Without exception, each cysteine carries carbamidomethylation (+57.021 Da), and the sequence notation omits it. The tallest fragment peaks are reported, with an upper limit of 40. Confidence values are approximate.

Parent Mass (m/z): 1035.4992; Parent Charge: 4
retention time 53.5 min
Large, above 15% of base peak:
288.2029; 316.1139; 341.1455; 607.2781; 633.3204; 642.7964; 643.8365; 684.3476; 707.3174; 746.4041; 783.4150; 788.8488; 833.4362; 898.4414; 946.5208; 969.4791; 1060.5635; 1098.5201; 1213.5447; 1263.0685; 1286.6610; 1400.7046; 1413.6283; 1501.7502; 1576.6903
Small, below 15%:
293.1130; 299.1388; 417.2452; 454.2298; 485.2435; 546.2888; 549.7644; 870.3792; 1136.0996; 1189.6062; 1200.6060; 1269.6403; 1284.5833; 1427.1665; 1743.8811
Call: RPPAFDVDAEDAEYYEGASALKEITNPENLSLSEELR, probability 99%
Theoretical neutral mass: 4137.9655 Da; Bonds covered: 25 of 36; Organism: Aliivibrio salmonicida; Precursor neutral mass: 4137.968 Da
Peak labels: y(7) = 833.44, y(11) = 1286.66, y(5) = 633.32, y(9) = 1060.56, b(13) = 1413.63, y(6) = 746.40, b(8) = 898.44, NPE internal = 341.15, b(11)++ = 607.28, b(11) = 1213.54, y(2) = 288.20, b(13)++ = 707.32, y(11)++ = 643.84, b(6) = 684.35, y(8) = 946.52, y(13) = 1501.75, b(12)++ = 642.80, b(14) = 1576.69, DAE internal = 316.11, b(10) = 1098.52, b(14)++ = 788.85, b(23)++ = 1263.07, b(9) = 969.48, b(7) = 783.42, y(12) = 1400.70, b(12) = 1284.58, EY internal = 293.11, y(3) = 417.25, y(10) = 1189.61, y(4) = 546.29, b(26)++ = 1427.17, b(9)++ = 485.24, b(10)++ = 549.76, PENL internal = 454.23, y(21)++ = 1136.10, y(11)-NH3 = 1269.64, b(15)++ = 870.38, y(22)++ = 1200.61, y(15) = 1743.88

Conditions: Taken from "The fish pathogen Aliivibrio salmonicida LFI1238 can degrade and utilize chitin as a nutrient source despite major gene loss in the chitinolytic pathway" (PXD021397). The analysed material came from Aliivibrio salmonicida LFI1238. Conditions of this sample: strain: LFI1238; medium: minimal medium with 1% beta-chitin as sole carbon source; time: mid-exponential phase. Enzyme used for proteolysis: trypsin. These are HCD spectra acquired on Q Exactive.